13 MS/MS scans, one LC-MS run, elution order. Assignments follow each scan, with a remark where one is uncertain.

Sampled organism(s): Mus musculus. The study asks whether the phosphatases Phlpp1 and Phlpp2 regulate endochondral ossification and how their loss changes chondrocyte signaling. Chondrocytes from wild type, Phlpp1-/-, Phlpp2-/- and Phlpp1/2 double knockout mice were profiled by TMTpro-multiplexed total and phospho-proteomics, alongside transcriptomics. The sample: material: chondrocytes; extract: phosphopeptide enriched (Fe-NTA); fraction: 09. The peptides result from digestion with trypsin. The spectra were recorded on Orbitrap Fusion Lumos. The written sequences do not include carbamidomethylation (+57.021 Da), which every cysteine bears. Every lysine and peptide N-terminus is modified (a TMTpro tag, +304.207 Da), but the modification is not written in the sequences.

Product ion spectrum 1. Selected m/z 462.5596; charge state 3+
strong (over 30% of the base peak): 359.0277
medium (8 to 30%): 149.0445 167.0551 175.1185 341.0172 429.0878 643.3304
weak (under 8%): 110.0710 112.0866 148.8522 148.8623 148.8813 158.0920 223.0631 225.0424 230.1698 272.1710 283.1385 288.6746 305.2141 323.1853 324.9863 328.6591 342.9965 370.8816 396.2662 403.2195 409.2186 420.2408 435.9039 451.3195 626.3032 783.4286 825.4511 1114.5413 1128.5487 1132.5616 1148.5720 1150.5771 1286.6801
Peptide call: DRS[Phospho]PHYAR - confident, 99%
Order not shown by the fragments: P4-H5, Y6-A7
Fragment assignments: 110.0710: immonium H, 112.0866: immonium R-NH3, 158.0920: y1-NH3, 175.1185: y1, 288.6746: b2^2, 305.2141: tag ion, 323.1853: b3-H3PO4^2, 409.2186: y3, 420.2408: b1, 626.3032: y5-NH3, 643.3304: y5

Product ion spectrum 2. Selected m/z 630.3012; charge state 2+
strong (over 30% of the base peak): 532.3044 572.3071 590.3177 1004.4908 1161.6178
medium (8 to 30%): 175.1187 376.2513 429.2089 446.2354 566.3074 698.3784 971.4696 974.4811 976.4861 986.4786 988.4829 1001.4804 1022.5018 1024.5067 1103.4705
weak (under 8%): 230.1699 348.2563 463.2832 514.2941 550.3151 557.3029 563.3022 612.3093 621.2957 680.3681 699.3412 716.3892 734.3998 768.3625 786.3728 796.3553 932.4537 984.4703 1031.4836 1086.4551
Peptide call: ASSPS[Phospho]PSSR - fairly confident, 90%; ASS[Phospho]PSPSSR - doubtful, 5%
The peaks do not settle the modification site.
Order not shown by the fragments: P4-S5, P6-S8
Fragment assignments (first sequence): 175.1187: y1, 348.2563: a1, 376.2513: b1, 429.2089: y4-NH3, 446.2354: y4, 463.2832: b2, 532.3044: b3-H2O, 550.3151: b3, 612.3093: y6-H3PO4, 621.2957: p-H2O^2, 699.3412: y7-H3PO4, 716.3892: b5-H3PO4, 786.3728: y8-H3PO4, 796.3553: b5-H2O

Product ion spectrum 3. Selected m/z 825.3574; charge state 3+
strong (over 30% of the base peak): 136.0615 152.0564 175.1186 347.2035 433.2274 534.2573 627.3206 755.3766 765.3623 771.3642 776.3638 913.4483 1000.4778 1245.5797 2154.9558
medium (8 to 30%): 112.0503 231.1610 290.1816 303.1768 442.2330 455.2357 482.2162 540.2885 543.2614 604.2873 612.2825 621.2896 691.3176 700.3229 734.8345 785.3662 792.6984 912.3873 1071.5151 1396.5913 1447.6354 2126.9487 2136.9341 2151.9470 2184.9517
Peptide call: RYS[Phospho]GDSDSSASSAQSGPM[Oxidation]GAR - confident, 99%
Order not shown by the fragments: Y2-D5, S6-Q14, G16-M18, G19-A20
Fragment assignments: 175.1186: y1, 231.1610: b1^2, 303.1768: y3, 347.2035: b3-H3PO4^2, 433.2274: b5-H3PO4^2, 482.2162: b5^2, 534.2573: b7-H3PO4^2, 540.2885: y6-CH4SO, 604.2873: y6, 621.2896: b9-H3PO4^2, 627.3206: y7-CH4SO, 691.3176: y7, 700.3229: b11-H3PO4^2, 755.3766: y8-CH4SO, 792.6984: p-H3PO4^3, 913.4483: y10-CH4SO, 1000.4778: y11-CH4SO, 1071.5151: y12-CH4SO, 1245.5797: y14-CH4SO, 1447.6354: y16-CH4SO

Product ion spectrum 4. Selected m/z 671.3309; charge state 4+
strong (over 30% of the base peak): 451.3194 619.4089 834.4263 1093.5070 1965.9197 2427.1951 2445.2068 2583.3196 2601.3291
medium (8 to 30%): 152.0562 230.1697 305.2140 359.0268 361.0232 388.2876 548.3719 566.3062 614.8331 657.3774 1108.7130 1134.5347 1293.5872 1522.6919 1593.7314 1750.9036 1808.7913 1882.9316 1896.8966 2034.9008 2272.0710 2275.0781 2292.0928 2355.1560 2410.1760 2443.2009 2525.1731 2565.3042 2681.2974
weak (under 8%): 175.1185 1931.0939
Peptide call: EREDSGDAETQAFRS[Phospho]PAK - fairly confident, 90%
Order not shown by the fragments: E1-D4, S5-D7, A8-E9, T10-Q11, F13-R14, P16-A17
Fragment assignments: 305.2140: tag ion, 451.3194: y1, 619.4089: y3, 834.4263: b4, 1093.5070: b7, 1293.5872: b9, 1522.6919: b11, 1593.7314: b12, 1750.9036: y14-H3PO4, 1896.8966: b14, 1965.9197: b15-H3PO4

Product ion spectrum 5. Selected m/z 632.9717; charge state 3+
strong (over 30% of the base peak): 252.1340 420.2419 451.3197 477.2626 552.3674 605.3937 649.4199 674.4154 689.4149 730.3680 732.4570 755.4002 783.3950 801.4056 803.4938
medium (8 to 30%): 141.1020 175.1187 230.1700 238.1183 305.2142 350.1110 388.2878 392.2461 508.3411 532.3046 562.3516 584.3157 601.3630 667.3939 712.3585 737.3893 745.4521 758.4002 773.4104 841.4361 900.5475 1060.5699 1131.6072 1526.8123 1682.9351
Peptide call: DGPSS[Phospho]APAT[Phospho]PTK - tentative, 55%; DGPS[Phospho]SAPAT[Phospho]PTK - tentative, 45%
The peaks do not settle the modification site.
Fragment assignments (first sequence): 305.2142: tag ion, 350.1110: internal PAT[Phospho], 392.2461: a1, 420.2419: b1, 451.3197: y1, 477.2626: b2, 552.3674: y2, 649.4199: y3, 730.3680: b5-H3PO4, 732.4570: y4-H3PO4, 801.4056: b6-H3PO4, 803.4938: y5-H3PO4, 900.5475: y6-H3PO4

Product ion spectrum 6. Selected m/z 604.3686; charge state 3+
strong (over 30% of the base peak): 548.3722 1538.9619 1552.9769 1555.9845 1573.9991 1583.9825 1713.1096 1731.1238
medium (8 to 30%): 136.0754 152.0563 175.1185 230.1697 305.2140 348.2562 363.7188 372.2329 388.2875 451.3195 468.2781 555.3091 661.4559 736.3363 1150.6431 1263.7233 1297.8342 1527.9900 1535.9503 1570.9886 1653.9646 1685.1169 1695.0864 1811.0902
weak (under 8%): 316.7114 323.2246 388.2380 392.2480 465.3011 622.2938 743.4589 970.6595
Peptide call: GRRS[Phospho]PVLLPK - fairly confident, 90%
Order not shown by the fragments: G1-S4, P5-L7
Fragment assignments: 305.2140: tag ion, 372.2329: b4-H3PO4^2, 451.3195: y1, 548.3722: y2, 661.4559: y3, 743.4589: b4-H3PO4, 970.6595: y6, 1150.6431: b7, 1263.7233: b8, 1811.0902: p

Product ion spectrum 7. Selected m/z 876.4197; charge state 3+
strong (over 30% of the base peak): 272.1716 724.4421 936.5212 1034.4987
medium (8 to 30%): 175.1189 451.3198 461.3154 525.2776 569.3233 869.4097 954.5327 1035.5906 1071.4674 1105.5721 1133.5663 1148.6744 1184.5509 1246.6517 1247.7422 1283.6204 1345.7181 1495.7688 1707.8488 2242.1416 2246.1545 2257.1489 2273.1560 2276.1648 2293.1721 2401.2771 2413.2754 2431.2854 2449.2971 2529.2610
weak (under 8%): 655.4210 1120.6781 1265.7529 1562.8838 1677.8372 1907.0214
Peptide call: RPPS[Phospho]PDVIVLSDSEQPSS[Phospho]PR - fairly confident, 90%; RPPS[Phospho]PDVIVLSDSEQPS[Phospho]SPR - doubtful, 10%
The peaks do not settle the modification site.
Order not shown by the fragments: S4-D6, L10-S18
Fragment assignments (first sequence): 175.1189: y1, 272.1716: y2, 461.3154: b1, 525.2776: y5-H3PO4, 655.4210: b3, 724.4421: b4-H3PO4, 869.4097: y8-H3PO4, 936.5212: b6-H3PO4, 1034.4987: b6, 1035.5906: b7-H3PO4, 1071.4674: y10-H3PO4, 1105.5721: a7, 1133.5663: b7, 1148.6744: b8-H3PO4, 1184.5509: y11-H3PO4, 1246.6517: b8, 1247.7422: b9-H3PO4, 1283.6204: y12-H3PO4, 1345.7181: b9, 1495.7688: y14-H3PO4, 1562.8838: b12-H3PO4, 1707.8488: y16-H3PO4, 1907.0214: b15-H3PO4

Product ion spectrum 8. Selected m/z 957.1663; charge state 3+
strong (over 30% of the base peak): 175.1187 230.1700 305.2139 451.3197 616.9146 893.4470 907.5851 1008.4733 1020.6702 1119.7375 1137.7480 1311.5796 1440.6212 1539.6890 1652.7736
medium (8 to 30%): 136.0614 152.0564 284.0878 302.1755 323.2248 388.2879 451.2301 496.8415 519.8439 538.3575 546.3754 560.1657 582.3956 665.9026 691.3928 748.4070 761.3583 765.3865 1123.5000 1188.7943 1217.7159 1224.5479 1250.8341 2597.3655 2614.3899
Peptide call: KTS[Phospho]LVIVESTDDQSQVFER - fairly confident, 85%; KT[Phospho]SLVIVESTDDQSQVFER - doubtful, 15%
The peaks do not settle the modification site.
Order not shown by the fragments: K1-V5, S14-V16, F17-E18
Fragment assignments (first sequence): 175.1187: y1, 305.2139: tag ion, 451.2301: y3, 616.9146: b6-H3PO4^2, 665.9026: b6^2, 765.3865: y6, 893.4470: y7, 907.5851: b3-H3PO4, 1008.4733: y8, 1020.6702: b4-H3PO4, 1119.7375: b5-H3PO4, 1123.5000: y9, 1217.7159: b5, 1224.5479: y10, 1311.5796: y11, 1440.6212: y12, 1539.6890: y13, 1652.7736: y14

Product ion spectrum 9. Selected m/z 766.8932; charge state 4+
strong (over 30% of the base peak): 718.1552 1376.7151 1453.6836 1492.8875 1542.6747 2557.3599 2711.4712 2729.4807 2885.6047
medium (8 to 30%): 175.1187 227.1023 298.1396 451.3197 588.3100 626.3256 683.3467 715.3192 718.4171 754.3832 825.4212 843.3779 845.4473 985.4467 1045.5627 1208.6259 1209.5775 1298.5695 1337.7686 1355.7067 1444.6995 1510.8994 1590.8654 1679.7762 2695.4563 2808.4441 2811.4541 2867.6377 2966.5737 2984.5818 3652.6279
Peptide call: KGS[Phospho]FSGRLS[Phospho]PAYSLGSLTGASPR - tentative, 55%; KGSFS[Phospho]GRLS[Phospho]PAYSLGSLTGASPR - doubtful, 30%; KGS[Phospho]FS[Phospho]GRLSPAYSLGSLTGASPR - doubtful, 5%
The peaks do not settle the modification site.
Fragment assignments (first sequence): 175.1187: y1, 588.3100: y6, 845.4473: y9, 1045.5627: y11, 1208.6259: y12, 1376.7151: y14, 1590.8654: b9-H3PO4

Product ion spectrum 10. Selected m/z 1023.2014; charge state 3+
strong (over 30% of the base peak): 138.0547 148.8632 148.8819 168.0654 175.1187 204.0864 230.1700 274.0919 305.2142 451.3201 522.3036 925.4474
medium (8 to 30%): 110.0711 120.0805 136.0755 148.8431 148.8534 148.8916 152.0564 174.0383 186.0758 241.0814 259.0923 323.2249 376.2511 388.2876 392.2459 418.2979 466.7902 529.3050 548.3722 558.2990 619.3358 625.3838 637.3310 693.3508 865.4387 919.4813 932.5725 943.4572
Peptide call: SHPPANFFGS[Phospho]GPILQNSPPLSSK - tentative, 55%; SHPPANFFGSGPILQNS[Phospho]PPLSSK - doubtful, 35%
The peaks do not settle the modification site.
Fragment assignments (first sequence): 110.0711: immonium H, 120.0805: immonium F, 305.2142: tag ion, 392.2459: b1, 451.3201: y1, 466.7902: y6^2, 529.3050: b2, 625.3838: y3, 693.3508: b11-H3PO4^2, 932.5725: y6

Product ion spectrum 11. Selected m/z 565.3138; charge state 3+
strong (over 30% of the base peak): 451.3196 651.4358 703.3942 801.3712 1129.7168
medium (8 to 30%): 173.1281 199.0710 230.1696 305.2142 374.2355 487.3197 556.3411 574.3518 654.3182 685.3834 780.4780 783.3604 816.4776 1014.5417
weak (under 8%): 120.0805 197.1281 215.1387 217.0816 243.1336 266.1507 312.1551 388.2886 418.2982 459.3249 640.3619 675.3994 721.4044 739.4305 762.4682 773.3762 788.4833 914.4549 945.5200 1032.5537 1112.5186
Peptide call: S[Phospho]LSELESLK - confident, 99%
Order not shown by the fragments: S1-E4, S7-L8
Fragment assignments: 199.0710: internal SE-H2O, 215.1387: internal EL-CO, 217.0816: internal SE, 243.1336: internal EL, 305.2142: tag ion, 451.3196: y1, 487.3197: b2-H3PO4, 574.3518: b3-H3PO4, 651.4358: y3, 654.3182: b3-H2O, 703.3942: b4-H3PO4, 762.4682: y4-H2O, 773.3762: a4, 780.4780: y4, 783.3604: b4-H2O, 801.3712: b4, 816.4776: b5-H3PO4, 914.4549: b5, 945.5200: b6-H3PO4, 1032.5537: b7-H3PO4, 1112.5186: b7-H2O

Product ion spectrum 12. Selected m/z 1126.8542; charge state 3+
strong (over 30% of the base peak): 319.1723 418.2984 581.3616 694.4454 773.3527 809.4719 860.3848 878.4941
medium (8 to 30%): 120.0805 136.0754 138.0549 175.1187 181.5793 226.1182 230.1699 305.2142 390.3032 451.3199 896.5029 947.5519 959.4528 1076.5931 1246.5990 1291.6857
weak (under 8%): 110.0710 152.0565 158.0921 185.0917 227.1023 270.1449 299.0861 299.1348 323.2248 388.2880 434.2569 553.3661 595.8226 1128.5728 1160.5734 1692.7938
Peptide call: IYIDS[Phospho]PTNTSISAAS[Phospho]FSSLVSPQGGDGSR - doubtful, 15%; IYIDS[Phospho]PTNTSIS[Phospho]AASFSSLVSPQGGDGSR - doubtful, 15%; IYIDSPT[Phospho]NTSISAAS[Phospho]FSSLVSPQGGDGSR - doubtful, 15%; IYIDSPT[Phospho]NTSIS[Phospho]AASFSSLVSPQGGDGSR - doubtful, 10%
The peaks do not settle the modification site.
Fragment assignments (first sequence): 120.0805: immonium F, 136.0754: immonium Y, 158.0921: y1-NH3, 175.1187: y1, 185.0917: internal SP, 226.1182: internal PQ, 305.2142: tag ion, 319.1723: y3, 390.3032: a1, 418.2984: b1, 553.3661: a2, 581.3616: b2, 694.4454: b3, 773.3527: y8, 809.4719: b4, 860.3848: y9, 878.4941: b5-H3PO4, 959.4528: y10, 1076.5931: b7-H3PO4, 1246.5990: y13, 1291.6857: b9-H3PO4

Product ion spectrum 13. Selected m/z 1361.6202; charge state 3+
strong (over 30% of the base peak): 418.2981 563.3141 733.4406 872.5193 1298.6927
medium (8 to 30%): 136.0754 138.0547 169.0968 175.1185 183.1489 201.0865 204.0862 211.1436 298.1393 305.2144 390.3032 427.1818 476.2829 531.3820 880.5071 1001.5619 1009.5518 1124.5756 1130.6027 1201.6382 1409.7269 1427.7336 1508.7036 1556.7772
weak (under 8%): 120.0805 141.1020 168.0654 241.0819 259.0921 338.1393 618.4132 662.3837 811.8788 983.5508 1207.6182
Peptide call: LISDFEDT[Phospho]DGEGGAYTDNELEEPAEEPLVSSITR - fairly confident, 95%
Order not shown by the fragments: T8-L20, P27-L28, S31-T33
Fragment assignments: 120.0805: immonium F, 136.0754: immonium Y, 141.1020: internal PA-CO, 169.0968: internal PA, 175.1185: y1, 183.1489: internal PL-CO, 201.0865: internal AE, 211.1436: internal PL, 241.0819: internal EE-H2O, 259.0921: internal EE, 298.1393: internal EPA, 305.2144: tag ion, 390.3032: a1, 418.2981: b1, 427.1818: internal EEPA, 476.2829: y4, 531.3820: b2, 563.3141: y5, 618.4132: b3, 662.3837: y6, 733.4406: b4, 872.5193: y8, 880.5071: b5, 983.5508: y9-H2O, 1001.5619: y9, 1009.5518: b6, 1124.5756: b7, 1130.6027: y10, 1201.6382: y11, 1207.6182: b8-H3PO4, 1298.6927: y12, 1409.7269: y13-H2O, 1427.7336: y13, 1508.7036: b11-H3PO4, 1556.7772: y14